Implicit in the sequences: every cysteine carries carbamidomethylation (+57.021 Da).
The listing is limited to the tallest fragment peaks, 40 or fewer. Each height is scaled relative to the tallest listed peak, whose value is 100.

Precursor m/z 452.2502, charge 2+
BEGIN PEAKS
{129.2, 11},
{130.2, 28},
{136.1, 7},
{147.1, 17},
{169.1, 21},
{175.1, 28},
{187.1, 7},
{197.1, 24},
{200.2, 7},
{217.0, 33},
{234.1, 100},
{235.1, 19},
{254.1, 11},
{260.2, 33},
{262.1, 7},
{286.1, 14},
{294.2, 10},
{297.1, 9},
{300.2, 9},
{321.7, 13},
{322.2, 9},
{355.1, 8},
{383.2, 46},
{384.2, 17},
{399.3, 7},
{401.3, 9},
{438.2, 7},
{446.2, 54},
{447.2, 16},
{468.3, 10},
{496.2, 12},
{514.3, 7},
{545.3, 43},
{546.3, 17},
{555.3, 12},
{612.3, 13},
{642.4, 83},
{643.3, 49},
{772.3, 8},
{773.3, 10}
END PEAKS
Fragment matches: y_1 +K (147.1), y_2 +L (260.2), y_4 +GE (446.2), y_5 +V (545.3), y_6 +P (642.4), y_6++ (321.7), b_2 +NF (262.1), y_7-NH3 (772.3), a_2 (234.1), y_4 iso1 (447.2), y_5 iso1 (546.3)
Matches:
1. NFPVGELK	firm, 99%
Calculated monoisotopic mass: 902.4862 Da | Share of listed intensity explained: 46% | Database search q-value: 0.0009 | Protein match: Aspartate-semialdehyde dehydrogenase (asd, Q118P3) | Position in protein: 28-35

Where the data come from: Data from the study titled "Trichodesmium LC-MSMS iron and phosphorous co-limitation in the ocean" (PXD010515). Sample: Trichodesmium erythraeum IMS101. Recorded for this sample: strain: IMS101. The proteins underwent trypsin digestion. Instrument: Orbitrap Fusion. Fragment tolerance: 0.5 m/z.